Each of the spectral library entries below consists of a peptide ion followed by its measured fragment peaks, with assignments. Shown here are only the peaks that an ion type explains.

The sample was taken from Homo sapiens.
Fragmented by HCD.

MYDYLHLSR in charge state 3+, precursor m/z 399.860
110.071 28 imm H
136.076 88 imm Y
158.092 4 y1-NH3
175.119 17 y1
223.155 7 internal LH-CO
245.124 4 y2-NH3
251.102 44 internal YD-CO
251.149 18 internal LH
256.650 51 y4²⁺
262.151 25 y2
267.116 33 a2
279.097 38 internal YD
295.111 2 b2
313.192 15 y5²⁺
357.225 4 y3-H2O
358.209 2 y3-NH3
364.233 3 internal LHL
375.234 57 y3
392.180 2 internal DYL
394.723 19 y6²⁺
410.137 2 b3
414.213 5 internal YLH
442.160 13 internal YDY
443.728 3 y7-NH3²⁺
452.236 21 y7²⁺
494.283 3 y4-H2O
495.268 8 y4-NH3
512.293 100 y4
524.764 2 y8-H2O²⁺
525.260 2 y8-NH3²⁺
529.241 4 internal DYLH
533.769 13 y8²⁺
608.352 2 y5-NH3
625.377 47 y5
788.439 28 y6
903.467 25 y7
How sure: 99%